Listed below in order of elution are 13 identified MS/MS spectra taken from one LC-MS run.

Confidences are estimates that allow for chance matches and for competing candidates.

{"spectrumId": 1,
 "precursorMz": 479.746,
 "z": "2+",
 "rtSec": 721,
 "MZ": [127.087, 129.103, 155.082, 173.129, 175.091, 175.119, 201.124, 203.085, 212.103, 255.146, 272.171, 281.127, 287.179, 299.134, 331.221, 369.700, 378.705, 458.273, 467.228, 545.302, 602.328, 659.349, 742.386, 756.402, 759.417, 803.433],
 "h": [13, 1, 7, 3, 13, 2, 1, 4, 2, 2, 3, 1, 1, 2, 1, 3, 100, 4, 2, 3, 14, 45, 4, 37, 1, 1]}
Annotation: 127.087 -> int. PG-CO, 155.082 -> int. PG, 175.091 -> a2, 175.119 -> y1, 203.085 -> b2, 212.103 -> int. PGG, 255.146 -> y2-NH3, 272.171 -> y2, 299.134 -> int. PGGS, 369.700 -> y8-H2O++, 378.705 -> y8++, 458.273 -> y4, 545.302 -> y5, 602.328 -> y6, 659.349 -> y7, 756.402 -> y8
Best candidate: AMPGGSSVPR
Reliability: almost certain, 99%
Mods: none; Taxon: Nitratidesulfovibrio vulgaris

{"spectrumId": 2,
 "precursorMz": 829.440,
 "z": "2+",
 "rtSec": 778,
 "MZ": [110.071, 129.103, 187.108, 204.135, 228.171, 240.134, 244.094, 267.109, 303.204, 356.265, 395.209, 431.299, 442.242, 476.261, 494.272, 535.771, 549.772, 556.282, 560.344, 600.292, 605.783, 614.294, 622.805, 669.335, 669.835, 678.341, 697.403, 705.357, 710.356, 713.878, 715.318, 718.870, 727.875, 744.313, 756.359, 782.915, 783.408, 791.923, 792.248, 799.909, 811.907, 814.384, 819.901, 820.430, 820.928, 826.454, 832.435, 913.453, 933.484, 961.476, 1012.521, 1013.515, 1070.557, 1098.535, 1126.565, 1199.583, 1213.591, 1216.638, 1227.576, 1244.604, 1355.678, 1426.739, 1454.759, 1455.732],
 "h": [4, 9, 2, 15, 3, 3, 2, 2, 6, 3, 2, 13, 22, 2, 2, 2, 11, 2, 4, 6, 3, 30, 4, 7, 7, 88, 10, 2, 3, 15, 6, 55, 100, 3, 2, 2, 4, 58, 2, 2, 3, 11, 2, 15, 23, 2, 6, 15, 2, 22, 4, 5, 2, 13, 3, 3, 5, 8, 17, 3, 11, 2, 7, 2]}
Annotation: 110.071 -> immonium H, 187.108 -> y2-NH3, 204.135 -> y2, 228.171 -> int. KV, 267.109 -> int. EH, 303.204 -> y3, 356.265 -> int. KVK, 395.209 -> int. HEK, 431.299 -> y4, 442.242 -> b4, 494.272 -> int. HEKV, 549.772 -> b9++, 556.282 -> b5, 560.344 -> y5, 605.783 -> b10-NH3++, 614.294 -> b10++, 669.335 -> b11-H2O++, 669.835 -> b11-H2O++ isotope, 678.341 -> b11++, 697.403 -> y6, 718.870 -> b12-H2O++, 727.875 -> b12++, 782.915 -> b13-H2O++, 783.408 -> b13-NH3++, 791.923 -> b13++, 820.430 -> parent-H2O++, 820.928 -> parent-NH3++, 832.435 -> b7, 933.484 -> a8, 961.476 -> b8, 1098.535 -> b9, 1199.583 -> a10, 1216.638 -> y10, 1227.576 -> b10, 1355.678 -> b11
Best candidate: RLGDNYLEHEKVKG
Reliability: almost certain, 99%
Mods: none; Taxon: Nitratidesulfovibrio vulgaris

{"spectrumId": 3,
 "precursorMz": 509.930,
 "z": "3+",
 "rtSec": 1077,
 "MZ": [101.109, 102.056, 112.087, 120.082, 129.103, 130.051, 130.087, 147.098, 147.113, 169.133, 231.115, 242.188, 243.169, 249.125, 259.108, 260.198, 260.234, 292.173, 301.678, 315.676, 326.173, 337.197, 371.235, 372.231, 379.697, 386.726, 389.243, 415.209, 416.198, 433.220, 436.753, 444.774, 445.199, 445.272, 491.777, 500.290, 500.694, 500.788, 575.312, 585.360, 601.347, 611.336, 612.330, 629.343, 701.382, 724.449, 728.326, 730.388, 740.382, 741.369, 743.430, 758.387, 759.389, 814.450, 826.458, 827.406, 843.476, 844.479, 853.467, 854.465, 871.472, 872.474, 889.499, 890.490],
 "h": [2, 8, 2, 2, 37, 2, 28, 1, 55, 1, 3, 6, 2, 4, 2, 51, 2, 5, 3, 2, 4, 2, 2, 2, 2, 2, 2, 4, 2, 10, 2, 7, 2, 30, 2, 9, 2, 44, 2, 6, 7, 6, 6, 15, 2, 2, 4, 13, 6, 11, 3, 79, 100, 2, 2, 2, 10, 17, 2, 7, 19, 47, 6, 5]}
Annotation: 101.109 -> immonium K, 102.056 -> immonium E, 112.087 -> immonium R-NH3, 129.103 -> y1-H2O, 130.087 -> y1-NH3, 147.113 -> y1, 315.676 -> b5++, 372.231 -> a3, 612.330 -> b5-H2O, 701.382 -> b6, 728.326 -> y6, 827.406 -> y7, 853.467 -> b8-H2O, 854.465 -> b8-NH3, 871.472 -> b8
Best candidate: RKDMVAVAYMESK
Reliability: highly likely, 90%
Mods: none; Taxon: Nitratidesulfovibrio vulgaris
Likely interfering peptide: EFRPVELK, 2+, precursor 509.29. Ions: 260.198 -> y2, 389.243 -> y3, 433.220 -> b3, 585.360 -> y5, 629.343 -> b5, 758.387 -> b6

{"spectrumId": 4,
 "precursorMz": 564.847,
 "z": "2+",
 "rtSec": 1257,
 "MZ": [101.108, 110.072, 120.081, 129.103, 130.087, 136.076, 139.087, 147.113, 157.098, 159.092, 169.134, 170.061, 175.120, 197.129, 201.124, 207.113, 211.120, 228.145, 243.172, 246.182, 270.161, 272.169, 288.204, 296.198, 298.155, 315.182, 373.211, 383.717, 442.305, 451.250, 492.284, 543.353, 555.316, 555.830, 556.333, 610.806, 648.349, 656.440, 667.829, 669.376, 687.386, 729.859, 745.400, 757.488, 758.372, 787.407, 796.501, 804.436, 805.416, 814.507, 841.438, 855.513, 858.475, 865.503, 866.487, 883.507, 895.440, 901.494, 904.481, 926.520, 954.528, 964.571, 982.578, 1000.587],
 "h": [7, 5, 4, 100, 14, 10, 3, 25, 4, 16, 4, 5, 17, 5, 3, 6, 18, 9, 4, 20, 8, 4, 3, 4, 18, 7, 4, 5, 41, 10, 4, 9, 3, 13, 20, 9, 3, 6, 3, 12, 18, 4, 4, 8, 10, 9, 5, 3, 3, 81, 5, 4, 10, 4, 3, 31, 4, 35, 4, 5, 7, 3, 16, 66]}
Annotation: 101.108 -> a1, 129.103 -> y1-H2O, 130.087 -> y1-NH3, 147.113 -> y1, 159.092 -> immonium W, 169.134 -> int. PV-CO, 197.129 -> int. PV, 246.182 -> y2, 296.198 -> int. PVV, 298.155 -> b2-NH3, 315.182 -> b2, 373.211 -> int. GTLT, 383.717 -> b7-H2O++, 442.305 -> y4, 492.284 -> y9-NH3++, 543.353 -> y5, 556.333 -> parent-NH3++, 656.440 -> y6, 669.376 -> b6-H2O, 687.386 -> b6, 757.488 -> y7, 796.501 -> y8-H2O, 814.507 -> y8, 855.513 -> a8, 865.503 -> b8-H2O, 866.487 -> b8-NH3, 883.507 -> b8, 964.571 -> b9-H2O, 982.578 -> b9, 1000.587 -> y9
Best candidate: KWGTLTPVVK
Reliability: almost certain, 99%
Mods: none; Taxon: Nitratidesulfovibrio vulgaris

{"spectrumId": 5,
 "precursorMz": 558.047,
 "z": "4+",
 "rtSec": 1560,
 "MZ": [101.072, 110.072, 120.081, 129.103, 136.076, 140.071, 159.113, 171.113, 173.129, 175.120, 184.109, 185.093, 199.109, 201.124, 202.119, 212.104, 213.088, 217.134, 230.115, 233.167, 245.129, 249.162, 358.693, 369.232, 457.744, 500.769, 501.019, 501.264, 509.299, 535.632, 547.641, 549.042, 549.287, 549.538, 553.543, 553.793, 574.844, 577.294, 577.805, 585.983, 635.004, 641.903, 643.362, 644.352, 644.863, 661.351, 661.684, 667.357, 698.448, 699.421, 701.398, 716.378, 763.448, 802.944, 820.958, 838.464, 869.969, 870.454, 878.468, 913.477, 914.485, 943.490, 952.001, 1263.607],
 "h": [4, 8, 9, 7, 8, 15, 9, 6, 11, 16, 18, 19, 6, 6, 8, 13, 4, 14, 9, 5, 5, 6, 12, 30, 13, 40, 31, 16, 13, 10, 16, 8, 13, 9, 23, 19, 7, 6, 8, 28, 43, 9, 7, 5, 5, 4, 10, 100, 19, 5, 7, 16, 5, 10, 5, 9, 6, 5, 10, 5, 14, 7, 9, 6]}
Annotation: 101.072 -> a1, 110.072 -> immonium H, 120.081 -> immonium F, 136.076 -> immonium Y, 171.113 -> int. AV, 175.120 -> y1, 199.109 -> int. TP, 202.119 -> a2, 212.104 -> b2-H2O, 213.088 -> b2-NH3, 217.134 -> int. PF-CO, 230.115 -> b2, 245.129 -> int. PF, 369.232 -> y6++, 500.769 -> y16++++, 501.019 -> y16++++ isotope, 509.299 -> y12+++, 547.641 -> y13+++, 553.543 -> parent-H2O++++, 553.793 -> parent-NH3++++, 585.983 -> y14+++, 635.004 -> y15+++, 667.357 -> y16+++, 699.421 -> y11++, 763.448 -> y12++, 820.958 -> y13++, 878.468 -> y14++, 943.490 -> y15-NH3++, 952.001 -> y15++
Best candidate: QTPFDDQLLYRDVHAVRR
Reliability: highly likely, 90%
Mods: none; Taxon: Nitratidesulfovibrio vulgaris

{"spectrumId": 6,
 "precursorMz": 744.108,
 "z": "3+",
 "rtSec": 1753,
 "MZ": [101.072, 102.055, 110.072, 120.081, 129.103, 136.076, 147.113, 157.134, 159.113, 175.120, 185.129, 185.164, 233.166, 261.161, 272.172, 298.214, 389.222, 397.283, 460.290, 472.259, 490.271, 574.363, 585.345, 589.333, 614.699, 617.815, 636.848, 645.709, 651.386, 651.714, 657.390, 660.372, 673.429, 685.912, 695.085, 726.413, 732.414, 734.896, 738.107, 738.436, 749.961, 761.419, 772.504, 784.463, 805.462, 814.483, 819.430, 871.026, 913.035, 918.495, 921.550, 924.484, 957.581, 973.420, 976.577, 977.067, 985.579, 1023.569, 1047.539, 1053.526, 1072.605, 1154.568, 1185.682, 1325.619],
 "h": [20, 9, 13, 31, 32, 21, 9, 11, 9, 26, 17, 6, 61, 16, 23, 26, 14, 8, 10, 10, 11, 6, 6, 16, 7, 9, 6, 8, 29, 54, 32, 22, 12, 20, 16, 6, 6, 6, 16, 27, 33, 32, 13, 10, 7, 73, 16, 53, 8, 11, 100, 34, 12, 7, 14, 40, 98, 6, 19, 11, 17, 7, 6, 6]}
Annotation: 101.072 -> immonium Q, 102.055 -> immonium E, 120.081 -> immonium F, 175.120 -> y1, 233.166 -> a2, 261.161 -> b2, 389.222 -> b3, 472.259 -> b4-H2O, 490.271 -> b4, 585.345 -> b5-H2O, 614.699 -> y16+++, 657.390 -> y17+++, 685.912 -> y12++, 695.085 -> y18+++, 738.107 -> parent-H2O+++, 738.436 -> parent-NH3+++, 749.961 -> y13++, 814.483 -> y14++, 871.026 -> y15++, 913.035 -> y16-NH3++, 921.550 -> y16++, 976.577 -> y17-H2O++, 977.067 -> y17-NH3++, 985.579 -> y17++
Best candidate: FIQTIEKSEALIGKEVLRR
Reliability: highly likely, 90%
Mods: none; Taxon: Methanococcus maripaludis
Likely interfering peptide: ALIVYGSTTGNTEYTAETIAR, 3+, precursor 744.38. Ions: 185.129 -> b2, 298.214 -> b3, 397.283 -> b4, 460.290 -> y4, 589.333 -> y5, 660.372 -> y6, 761.419 -> y7, 924.484 -> y8, 1053.526 -> y9, 1154.568 -> y10

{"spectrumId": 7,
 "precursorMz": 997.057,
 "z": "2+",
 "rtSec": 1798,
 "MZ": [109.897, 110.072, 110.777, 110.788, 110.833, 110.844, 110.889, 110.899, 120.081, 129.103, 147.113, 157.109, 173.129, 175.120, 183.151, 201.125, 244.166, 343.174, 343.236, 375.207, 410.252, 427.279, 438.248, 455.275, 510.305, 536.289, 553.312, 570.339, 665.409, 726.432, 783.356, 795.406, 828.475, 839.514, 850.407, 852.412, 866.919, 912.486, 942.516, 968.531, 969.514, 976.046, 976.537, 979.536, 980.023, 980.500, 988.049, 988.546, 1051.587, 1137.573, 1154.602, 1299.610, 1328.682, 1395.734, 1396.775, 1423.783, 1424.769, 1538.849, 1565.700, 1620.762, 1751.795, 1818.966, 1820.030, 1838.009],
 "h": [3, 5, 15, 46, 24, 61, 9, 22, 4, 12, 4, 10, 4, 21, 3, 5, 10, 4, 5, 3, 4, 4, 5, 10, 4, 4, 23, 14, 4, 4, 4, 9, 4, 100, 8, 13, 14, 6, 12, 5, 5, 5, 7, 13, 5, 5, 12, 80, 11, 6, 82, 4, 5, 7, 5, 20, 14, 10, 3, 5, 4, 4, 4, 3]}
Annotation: 157.109 -> y1-H2O, 175.120 -> y1, 343.174 -> y3-NH3, 427.279 -> a4, 438.248 -> b4-NH3, 455.275 -> b4, 553.312 -> y5-NH3, 570.339 -> y5, 665.409 -> b6, 726.432 -> y7, 828.475 -> b7, 839.514 -> y8, 942.516 -> b8, 988.049 -> parent-H2O++, 988.546 -> parent-NH3++, 1051.587 -> y10, 1137.573 -> b10-NH3, 1154.602 -> b10, 1328.682 -> y12, 1423.783 -> b13, 1424.769 -> y13-NH3, 1538.849 -> y14, 1818.966 -> b17
Best candidate: RQGIPLYNPDIGVPLGQR
Reliability: highly likely, 90%
Mods: none; Taxon: Methanococcus maripaludis

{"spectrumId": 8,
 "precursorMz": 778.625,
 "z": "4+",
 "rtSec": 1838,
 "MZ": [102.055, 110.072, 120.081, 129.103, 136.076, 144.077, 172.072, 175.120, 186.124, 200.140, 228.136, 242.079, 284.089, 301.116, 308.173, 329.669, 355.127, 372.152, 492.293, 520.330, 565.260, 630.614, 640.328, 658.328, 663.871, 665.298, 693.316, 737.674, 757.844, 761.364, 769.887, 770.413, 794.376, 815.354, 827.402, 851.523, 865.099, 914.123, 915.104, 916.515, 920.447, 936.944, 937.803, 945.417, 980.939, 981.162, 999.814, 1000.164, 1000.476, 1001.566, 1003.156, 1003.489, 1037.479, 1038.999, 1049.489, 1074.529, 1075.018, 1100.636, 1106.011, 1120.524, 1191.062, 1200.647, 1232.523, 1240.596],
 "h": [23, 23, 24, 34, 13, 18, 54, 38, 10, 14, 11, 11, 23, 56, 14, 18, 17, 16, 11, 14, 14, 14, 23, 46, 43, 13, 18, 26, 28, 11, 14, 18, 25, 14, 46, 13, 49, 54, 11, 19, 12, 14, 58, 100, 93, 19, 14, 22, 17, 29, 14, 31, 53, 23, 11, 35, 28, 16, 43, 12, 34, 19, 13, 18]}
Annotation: 102.055 -> immonium E, 110.072 -> immonium H, 120.081 -> immonium F, 136.076 -> immonium Y, 144.077 -> a2, 172.072 -> b2, 175.120 -> y1, 284.089 -> b3-NH3, 301.116 -> b3, 308.173 -> int. GLH, 329.669 -> y5++, 355.127 -> b4-NH3, 372.152 -> b4, 630.614 -> y16+++, 640.328 -> y5-H2O, 658.328 -> y5, 665.298 -> y11++, 737.674 -> y19+++, 757.844 -> y13++, 794.376 -> y21+++, 815.354 -> y14++, 827.402 -> y22+++, 865.099 -> y23+++, 914.123 -> y24+++, 920.447 -> b18++, 937.803 -> y25+++, 945.417 -> y16++, 980.939 -> y17++, 999.814 -> y27+++, 1037.479 -> y18++, 1106.011 -> y19++, 1191.062 -> y21++, 1240.596 -> y22++
Best candidate: NGEAFLVGLHIAPYDNAGYAQHDPDRDR
Reliability: almost certain, 99%
Mods: none; Taxon: Nitratidesulfovibrio vulgaris

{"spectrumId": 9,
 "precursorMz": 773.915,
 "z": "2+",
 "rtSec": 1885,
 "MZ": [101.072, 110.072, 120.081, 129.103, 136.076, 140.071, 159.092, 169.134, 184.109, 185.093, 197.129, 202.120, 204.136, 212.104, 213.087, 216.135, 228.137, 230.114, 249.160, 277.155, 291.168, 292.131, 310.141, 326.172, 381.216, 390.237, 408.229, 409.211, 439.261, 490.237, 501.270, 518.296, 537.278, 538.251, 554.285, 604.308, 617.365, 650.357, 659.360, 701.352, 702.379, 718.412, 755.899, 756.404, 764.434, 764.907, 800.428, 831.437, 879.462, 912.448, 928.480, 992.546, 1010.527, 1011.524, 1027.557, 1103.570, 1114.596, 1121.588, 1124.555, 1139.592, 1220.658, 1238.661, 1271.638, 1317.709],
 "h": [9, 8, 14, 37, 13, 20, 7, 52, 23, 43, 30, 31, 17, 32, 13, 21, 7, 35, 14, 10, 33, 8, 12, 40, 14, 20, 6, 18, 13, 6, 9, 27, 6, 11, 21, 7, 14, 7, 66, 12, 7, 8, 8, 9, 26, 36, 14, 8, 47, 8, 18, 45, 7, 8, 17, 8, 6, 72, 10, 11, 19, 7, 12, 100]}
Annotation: 101.072 -> a1, 120.081 -> immonium F, 169.134 -> int. PV-CO, 197.129 -> int. PV, 202.120 -> a2, 204.136 -> y2, 212.104 -> b2-H2O, 213.087 -> b2-NH3, 216.135 -> int. SK, 228.137 -> int. VQ, 230.114 -> b2, 291.168 -> y3, 310.141 -> b3-NH3, 326.172 -> int. PVE, 390.237 -> y4, 408.229 -> b4-H2O, 409.211 -> b4-NH3, 439.261 -> int. PVEL, 501.270 -> y5-NH3, 518.296 -> y5, 538.251 -> b5-NH3, 554.285 -> int. PVELD, 617.365 -> y6, 650.357 -> b6-H2O, 659.360 -> y12++, 701.352 -> int. PVELDF, 764.434 -> y7, 764.907 -> parent-H2O++, 879.462 -> y8, 912.448 -> b8-H2O, 992.546 -> y9, 1011.524 -> b9-H2O, 1103.570 -> y10-H2O, 1121.588 -> y10, 1220.658 -> y11, 1317.709 -> y12
Best candidate: QTPVELDFVQVSKG
Reliability: almost certain, 99%
Mods: none; Taxon: Nitratidesulfovibrio vulgaris

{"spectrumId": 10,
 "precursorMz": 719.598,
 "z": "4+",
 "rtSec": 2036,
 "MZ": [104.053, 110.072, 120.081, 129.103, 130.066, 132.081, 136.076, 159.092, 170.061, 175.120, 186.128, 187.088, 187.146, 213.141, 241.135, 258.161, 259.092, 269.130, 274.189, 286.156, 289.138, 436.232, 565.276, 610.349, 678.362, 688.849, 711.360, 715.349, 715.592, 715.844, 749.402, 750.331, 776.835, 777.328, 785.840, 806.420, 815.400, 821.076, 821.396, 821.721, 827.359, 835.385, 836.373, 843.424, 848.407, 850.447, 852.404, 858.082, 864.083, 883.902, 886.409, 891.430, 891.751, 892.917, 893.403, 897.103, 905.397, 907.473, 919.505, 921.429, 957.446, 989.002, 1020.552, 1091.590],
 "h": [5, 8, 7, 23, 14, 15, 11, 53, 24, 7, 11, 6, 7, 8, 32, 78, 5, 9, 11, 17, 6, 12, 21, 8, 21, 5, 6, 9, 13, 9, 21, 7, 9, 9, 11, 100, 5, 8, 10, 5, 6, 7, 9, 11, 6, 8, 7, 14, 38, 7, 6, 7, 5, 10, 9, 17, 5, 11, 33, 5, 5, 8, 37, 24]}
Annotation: 104.053 -> immonium M, 110.072 -> immonium H, 120.081 -> immonium F, 136.076 -> immonium Y, 159.092 -> immonium W, 175.120 -> y1, 258.161 -> a2, 259.092 -> int. EE, 286.156 -> b2, 436.232 -> y3, 565.276 -> y4, 610.349 -> y11++, 678.362 -> y5, 715.349 -> parent-NH3++++, 749.402 -> y6, 806.420 -> y7, 843.424 -> y15++, 864.083 -> y22+++, 897.103 -> y23+++, 907.473 -> y16++, 919.505 -> y8, 989.002 -> y17++, 1020.552 -> y9, 1091.590 -> y10
Best candidate: WVEEMSHYKGYMDKATLGALENFR
Reliability: almost certain, 99%
Mods: none; Taxon: Nitratidesulfovibrio vulgaris

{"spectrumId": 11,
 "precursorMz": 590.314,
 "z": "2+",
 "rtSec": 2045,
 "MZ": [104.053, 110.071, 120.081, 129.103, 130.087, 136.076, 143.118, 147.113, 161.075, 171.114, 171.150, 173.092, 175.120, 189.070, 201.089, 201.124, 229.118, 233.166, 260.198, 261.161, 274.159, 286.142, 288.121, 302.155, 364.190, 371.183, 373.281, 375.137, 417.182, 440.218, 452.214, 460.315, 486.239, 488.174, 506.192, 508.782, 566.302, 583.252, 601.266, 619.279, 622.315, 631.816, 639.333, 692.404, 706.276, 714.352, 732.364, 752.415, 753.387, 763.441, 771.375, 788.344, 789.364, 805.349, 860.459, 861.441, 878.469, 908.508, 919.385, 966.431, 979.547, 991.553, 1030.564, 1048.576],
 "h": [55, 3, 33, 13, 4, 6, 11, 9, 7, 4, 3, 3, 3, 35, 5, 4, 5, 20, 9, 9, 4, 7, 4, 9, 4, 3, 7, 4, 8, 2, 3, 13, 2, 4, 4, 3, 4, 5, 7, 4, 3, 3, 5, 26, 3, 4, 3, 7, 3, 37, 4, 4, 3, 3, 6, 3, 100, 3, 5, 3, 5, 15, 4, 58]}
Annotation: 104.053 -> immonium M, 129.103 -> y1-H2O, 130.087 -> y1-NH3, 143.118 -> int. GI-CO, 147.113 -> y1, 161.075 -> a2, 171.114 -> int. GI, 173.092 -> int. AT, 189.070 -> b2, 201.124 -> int. SL, 229.118 -> int. ID, 260.198 -> y2, 274.159 -> a3, 286.142 -> int. GID, 288.121 -> int. DAT, 302.155 -> b3, 373.281 -> y3, 417.182 -> b4, 460.315 -> y4, 692.404 -> y6, 763.441 -> y7, 860.459 -> y8-H2O, 861.441 -> y8-NH3, 878.469 -> y8, 991.553 -> y9, 1030.564 -> y10-H2O, 1048.576 -> y10
Best candidate: MGIDATMSLLK
Reliability: almost certain, 99%
Mods: none; Taxon: Methanococcus maripaludis

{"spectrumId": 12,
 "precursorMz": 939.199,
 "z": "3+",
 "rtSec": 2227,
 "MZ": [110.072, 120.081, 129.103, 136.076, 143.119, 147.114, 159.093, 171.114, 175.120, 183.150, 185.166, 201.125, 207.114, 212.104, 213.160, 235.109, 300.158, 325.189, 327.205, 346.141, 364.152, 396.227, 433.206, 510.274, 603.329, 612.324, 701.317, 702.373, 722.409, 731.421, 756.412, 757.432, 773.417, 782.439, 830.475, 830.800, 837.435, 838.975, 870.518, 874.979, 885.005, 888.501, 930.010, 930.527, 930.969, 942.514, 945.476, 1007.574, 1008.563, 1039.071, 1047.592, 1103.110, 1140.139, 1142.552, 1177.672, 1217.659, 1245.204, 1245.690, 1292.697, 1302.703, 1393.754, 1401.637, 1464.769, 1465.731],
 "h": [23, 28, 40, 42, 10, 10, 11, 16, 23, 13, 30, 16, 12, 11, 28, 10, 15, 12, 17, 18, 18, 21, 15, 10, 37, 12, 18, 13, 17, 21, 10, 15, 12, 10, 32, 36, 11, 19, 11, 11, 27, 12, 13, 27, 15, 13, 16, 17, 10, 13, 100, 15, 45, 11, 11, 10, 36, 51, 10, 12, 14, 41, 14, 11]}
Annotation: 120.081 -> immonium F, 129.103 -> y1-H2O, 147.114 -> y1, 185.166 -> a2, 213.160 -> b2, 300.158 -> int. LDA, 325.189 -> int. LNP, 327.205 -> b3, 396.227 -> int. PLGQ, 722.409 -> b7, 870.518 -> y7-H2O, 885.005 -> y16++, 942.514 -> y17++, 1039.071 -> y19-NH3++, 1047.592 -> b10, 1103.110 -> y20-NH3++, 1140.139 -> y21++, 1245.204 -> y23++
Best candidate: VLNPLGQPIDGLGPLDAKEFRPVELK
Reliability: highly likely, 90%
Mods: none; Taxon: Nitratidesulfovibrio vulgaris

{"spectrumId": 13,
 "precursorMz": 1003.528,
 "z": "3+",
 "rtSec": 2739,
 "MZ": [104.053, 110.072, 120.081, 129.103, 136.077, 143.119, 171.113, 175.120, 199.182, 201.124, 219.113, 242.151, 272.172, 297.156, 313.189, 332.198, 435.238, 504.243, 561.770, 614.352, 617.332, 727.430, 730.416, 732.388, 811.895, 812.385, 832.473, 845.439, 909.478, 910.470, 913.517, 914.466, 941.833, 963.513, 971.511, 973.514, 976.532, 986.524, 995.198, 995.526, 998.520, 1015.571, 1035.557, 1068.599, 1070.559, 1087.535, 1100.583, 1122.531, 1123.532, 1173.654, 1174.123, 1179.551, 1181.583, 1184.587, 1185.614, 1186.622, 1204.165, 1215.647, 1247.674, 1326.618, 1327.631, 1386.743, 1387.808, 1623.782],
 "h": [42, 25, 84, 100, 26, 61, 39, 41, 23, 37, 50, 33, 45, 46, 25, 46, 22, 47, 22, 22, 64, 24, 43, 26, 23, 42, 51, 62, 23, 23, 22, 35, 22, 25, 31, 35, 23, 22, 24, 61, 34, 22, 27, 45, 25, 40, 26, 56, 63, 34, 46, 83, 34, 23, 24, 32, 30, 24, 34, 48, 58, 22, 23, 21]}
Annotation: 120.081 -> immonium F, 136.077 -> immonium Y, 143.119 -> a2, 171.113 -> b2, 175.120 -> y1, 272.172 -> y2, 297.156 -> int. PAQ, 435.238 -> y3, 504.243 -> y9-H2O++, 561.770 -> y10++, 614.352 -> b6, 727.430 -> b7, 811.895 -> y15++, 1122.531 -> y10, 1123.532 -> y10 isotope, 1179.551 -> y11, 1247.674 -> y23++, 1326.618 -> y12, 1327.631 -> y12 isotope
Best candidate: AVSEKVIVSLFVNPAQFGPGEDFAAYPR
Reliability: highly likely, 90%
Mods: none; Taxon: Nitratidesulfovibrio vulgaris

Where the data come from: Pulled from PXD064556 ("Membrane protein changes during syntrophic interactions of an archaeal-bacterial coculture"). Species listed for the study: Nitratidesulfovibrio vulgaris str. Hildenborough and Methanococcus maripaludis S2. Experimental condition: material: whole cells; medium: CCMA medium, anaerobic, 37 °C; time: stationary phase. Peptides were produced with trypsin as the protease. Recorded with HCD fragmentation (instrument: Orbitrap Exploris 480).